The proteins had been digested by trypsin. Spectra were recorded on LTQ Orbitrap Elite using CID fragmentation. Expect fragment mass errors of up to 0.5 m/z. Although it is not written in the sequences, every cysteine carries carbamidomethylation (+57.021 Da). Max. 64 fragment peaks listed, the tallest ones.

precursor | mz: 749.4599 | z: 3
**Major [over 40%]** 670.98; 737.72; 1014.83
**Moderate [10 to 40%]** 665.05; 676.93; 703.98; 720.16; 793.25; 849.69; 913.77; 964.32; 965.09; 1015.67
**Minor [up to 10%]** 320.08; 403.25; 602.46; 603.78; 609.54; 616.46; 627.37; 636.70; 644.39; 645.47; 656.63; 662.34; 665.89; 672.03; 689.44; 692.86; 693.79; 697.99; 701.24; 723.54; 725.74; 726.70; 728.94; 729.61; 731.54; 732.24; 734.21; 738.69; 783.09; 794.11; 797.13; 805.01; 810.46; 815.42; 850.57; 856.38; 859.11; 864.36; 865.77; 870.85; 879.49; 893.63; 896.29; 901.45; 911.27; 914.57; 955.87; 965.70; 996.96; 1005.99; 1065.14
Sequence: AFTTQLTVLLMLVAKLSRLK (confident, 99%)
PTMs: none; Calculated monoisotopic mass: 2245.3596 Da; Error: -0.8 ppm; Intensity explained: 37%; Bonds covered: 7 of 19; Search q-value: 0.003
Peak annotations: 320.08: b3 | 403.25: b4-H2O | 616.46: y5 | 644.39: b6-H2O | 662.34: b6 | 676.93: y18(3+) | 720.16: y19-H2O(3+) or y19-NH3(3+) | 793.25: y14(2+) | 815.42: y7 | 849.69: y15(2+) | 913.77: y16(2+) | 964.32: y17(2+) | 1014.83: y18(2+)